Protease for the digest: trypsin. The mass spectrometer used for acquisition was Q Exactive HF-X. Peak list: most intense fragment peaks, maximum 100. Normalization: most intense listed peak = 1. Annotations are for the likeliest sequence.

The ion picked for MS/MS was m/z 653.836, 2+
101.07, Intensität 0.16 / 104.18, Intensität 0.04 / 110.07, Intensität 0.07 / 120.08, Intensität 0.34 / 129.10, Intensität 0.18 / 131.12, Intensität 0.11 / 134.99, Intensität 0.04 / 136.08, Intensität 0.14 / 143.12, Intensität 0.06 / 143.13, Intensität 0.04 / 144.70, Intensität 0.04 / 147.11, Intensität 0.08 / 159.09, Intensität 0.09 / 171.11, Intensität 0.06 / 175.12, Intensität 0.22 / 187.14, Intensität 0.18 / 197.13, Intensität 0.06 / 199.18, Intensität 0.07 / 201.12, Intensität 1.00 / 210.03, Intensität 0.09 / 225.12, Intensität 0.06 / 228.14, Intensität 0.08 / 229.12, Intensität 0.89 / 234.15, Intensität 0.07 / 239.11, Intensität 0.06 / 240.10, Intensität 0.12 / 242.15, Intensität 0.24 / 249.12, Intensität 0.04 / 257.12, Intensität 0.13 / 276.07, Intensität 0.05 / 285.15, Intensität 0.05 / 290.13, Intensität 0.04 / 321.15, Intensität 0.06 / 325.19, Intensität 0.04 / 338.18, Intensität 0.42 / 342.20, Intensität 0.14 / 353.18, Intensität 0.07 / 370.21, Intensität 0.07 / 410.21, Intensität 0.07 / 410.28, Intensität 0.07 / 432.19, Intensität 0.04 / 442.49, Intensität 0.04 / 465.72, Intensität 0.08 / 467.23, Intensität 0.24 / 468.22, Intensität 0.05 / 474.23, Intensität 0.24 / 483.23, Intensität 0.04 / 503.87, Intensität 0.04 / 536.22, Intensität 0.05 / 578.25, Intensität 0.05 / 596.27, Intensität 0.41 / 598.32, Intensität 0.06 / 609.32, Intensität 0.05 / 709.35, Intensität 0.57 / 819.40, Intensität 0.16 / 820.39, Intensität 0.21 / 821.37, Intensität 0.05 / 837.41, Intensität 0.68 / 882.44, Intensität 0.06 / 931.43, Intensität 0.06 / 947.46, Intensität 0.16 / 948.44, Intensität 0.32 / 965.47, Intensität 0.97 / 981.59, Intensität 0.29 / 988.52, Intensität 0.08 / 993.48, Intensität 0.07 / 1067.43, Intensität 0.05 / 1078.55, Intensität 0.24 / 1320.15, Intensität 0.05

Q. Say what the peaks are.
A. y1 +R at 175.12, y2 +Y at 338.18, y3 +E at 467.23, y4 +E at 596.27, y5 +I at 709.35, y6 +Q at 837.41, y7 +Q at 965.47, y8 +I at 1078.55, b2 +DL at 229.12, b3 +I at 342.20, b5 +QQ at 598.32, y2-NH3 at 321.15, y4-H2O at 578.25, y6-H2O at 819.40, y6-NH3 at 820.39, y6-H2O²⁺ at 410.21, y7-H2O at 947.46, y7-NH3 at 948.44, y7-H2O²⁺ at 474.23, a2 at 201.12, internal IQ at 242.15, internal QQ at 257.12, internal IQQ at 370.21, Imm-Q at 101.07, Imm-Y at 136.08

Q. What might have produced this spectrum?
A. DLIQQIEEYR (confident)

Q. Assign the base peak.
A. For m/z 201.12, the assignment is a2: the first 2 residues (DL), charge 1+, minus CO.

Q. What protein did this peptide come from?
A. Calcium uniporter protein (DPMN_035706, A0A9D4RN81, Dreissena polymorpha), residues 185 to 194; the same sequence is also encoded elsewhere (other genes: 1).

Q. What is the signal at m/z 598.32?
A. The signal at m/z 598.32 is annotated b5: the first 5 residues (DLIQQ), charge 1+.